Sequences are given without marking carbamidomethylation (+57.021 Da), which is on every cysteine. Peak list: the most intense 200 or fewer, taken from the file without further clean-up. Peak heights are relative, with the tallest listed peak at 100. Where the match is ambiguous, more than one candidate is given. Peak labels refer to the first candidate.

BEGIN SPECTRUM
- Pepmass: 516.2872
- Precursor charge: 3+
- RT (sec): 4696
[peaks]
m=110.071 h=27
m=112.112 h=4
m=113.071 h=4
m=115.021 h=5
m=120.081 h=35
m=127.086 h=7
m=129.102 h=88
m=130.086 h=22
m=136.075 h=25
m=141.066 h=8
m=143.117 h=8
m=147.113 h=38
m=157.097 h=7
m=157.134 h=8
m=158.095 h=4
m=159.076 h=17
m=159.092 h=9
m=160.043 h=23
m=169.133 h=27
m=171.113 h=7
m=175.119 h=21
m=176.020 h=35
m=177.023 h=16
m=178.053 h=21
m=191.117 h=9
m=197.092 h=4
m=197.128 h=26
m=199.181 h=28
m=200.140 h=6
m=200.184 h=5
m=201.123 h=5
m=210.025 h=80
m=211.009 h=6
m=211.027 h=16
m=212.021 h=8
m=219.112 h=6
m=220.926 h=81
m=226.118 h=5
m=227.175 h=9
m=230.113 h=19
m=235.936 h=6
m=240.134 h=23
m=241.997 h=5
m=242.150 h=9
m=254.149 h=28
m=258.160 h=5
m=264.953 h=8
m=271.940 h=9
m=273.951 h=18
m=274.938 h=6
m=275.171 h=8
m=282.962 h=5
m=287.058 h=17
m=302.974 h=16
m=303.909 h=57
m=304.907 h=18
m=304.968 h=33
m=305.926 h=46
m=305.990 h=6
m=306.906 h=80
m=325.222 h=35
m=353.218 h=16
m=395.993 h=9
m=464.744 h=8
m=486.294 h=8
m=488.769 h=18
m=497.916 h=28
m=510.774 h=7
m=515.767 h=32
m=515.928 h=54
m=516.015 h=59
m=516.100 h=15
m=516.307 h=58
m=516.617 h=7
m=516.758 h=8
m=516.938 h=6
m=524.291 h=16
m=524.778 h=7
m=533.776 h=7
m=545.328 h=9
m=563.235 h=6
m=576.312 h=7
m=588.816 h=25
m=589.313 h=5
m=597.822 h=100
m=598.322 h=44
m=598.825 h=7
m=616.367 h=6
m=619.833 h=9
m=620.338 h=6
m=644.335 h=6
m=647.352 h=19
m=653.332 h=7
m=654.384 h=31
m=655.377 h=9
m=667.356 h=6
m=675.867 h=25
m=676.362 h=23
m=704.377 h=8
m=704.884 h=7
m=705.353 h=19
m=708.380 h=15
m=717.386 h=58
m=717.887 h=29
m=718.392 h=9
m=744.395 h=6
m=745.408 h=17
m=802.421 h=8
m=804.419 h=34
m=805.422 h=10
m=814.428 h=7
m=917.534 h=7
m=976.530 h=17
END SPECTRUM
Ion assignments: 147.11 -> y1+ | 191.12 -> y3++ | 976.53 -> y9+ | 488.77 -> y9++ | 524.29 -> y10++ | 597.82 -> y11++ | 647.35 -> y12++ | 675.87 -> y13++ | 704.38 -> y14++ | 197.13 -> b2+ | 254.15 -> b3+ | 353.22 -> b4+ | 129.10 -> y1-H2O+ | 130.09 -> y1-NH3+ | 588.82 -> y11-H2O++ | 667.36 -> y13-NH3++ | 112.11 -> a1+ | 169.13 -> a2+ | 325.22 -> a4+ | 110.07 -> Imm-H | 120.08 -> Imm-F | 589.31 -> y11-H2O++ 13C | 598.32 -> y11++ 13C | 598.83 -> y11++ 13C2 | 704.88 -> y14++ 13C
What it could be: {"[Delta:H(2)C(2)]-LGGVFAPRPSTGPHK": "about even"}

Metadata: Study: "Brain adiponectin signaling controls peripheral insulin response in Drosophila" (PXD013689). This sample is of Drosophila melanogaster origin. Experimental condition: material: whole larvae lysate; extract: anti-Myc immunoprecipitation. Digestion protease: trypsin. Instrument = Q Exactive.